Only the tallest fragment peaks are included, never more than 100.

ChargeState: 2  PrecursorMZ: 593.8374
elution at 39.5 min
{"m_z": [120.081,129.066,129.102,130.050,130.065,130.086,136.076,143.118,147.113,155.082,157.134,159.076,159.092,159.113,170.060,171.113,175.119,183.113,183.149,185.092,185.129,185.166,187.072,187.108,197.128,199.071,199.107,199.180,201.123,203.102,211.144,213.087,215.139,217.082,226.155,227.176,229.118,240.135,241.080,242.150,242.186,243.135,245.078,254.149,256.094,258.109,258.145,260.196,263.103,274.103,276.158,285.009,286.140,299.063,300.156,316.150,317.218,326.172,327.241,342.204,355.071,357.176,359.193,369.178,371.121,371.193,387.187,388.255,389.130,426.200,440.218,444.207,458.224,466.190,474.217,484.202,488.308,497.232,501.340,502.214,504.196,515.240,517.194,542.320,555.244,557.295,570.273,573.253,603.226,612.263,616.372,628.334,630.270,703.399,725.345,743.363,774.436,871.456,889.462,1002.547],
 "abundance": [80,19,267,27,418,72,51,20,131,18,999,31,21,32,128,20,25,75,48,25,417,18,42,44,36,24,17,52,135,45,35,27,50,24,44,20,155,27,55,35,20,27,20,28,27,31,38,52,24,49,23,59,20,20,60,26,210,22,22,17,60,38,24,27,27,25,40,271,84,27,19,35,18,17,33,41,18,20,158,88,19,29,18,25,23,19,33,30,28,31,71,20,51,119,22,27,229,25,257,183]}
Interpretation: AILDASDIAGLK [0.99]
Chemical formula: C52H91N13O18
Theoretical neutral mass: 1185.6605 Da
Precursor error: -0.2 ppm
Explained intensity: 63%
Annotation: int AG = 129.066 | y1-18 = 129.102 | y1-17 = 130.086 | int GL-28 = 143.118 | y1 = 147.113 | a2 = 157.134 | int AS = 159.076 | int GL = 171.113 | b2 = 185.129 | int DA = 187.072 | int IL-28 = 199.180 | int LD-28 = 201.123 | int IL = 227.176 | int LD = 229.118 | int IAG = 242.150 | y2-18 = 242.186 | int DAS-18 = 256.094 | y2 = 260.196 | int DAS = 274.103 | int LDA = 300.156 | int SDI = 316.150 | y3 = 317.218 | int ILD = 342.204 | int DIAG = 357.176 | int LDAS = 387.187 | y4 = 388.255 | int DASD = 389.130 | y5 = 501.340 | y6 = 616.372 | y7 = 703.399 | y8 = 774.436 | y9-18 = 871.456 | y9 = 889.462 | y10 = 1002.547

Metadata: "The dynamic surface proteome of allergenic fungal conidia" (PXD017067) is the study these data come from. Sample details: organism: Alternaria alternata; material: resting conidia. Enzyme used for proteolysis: trypsin. These spectra were measured on Q Exactive.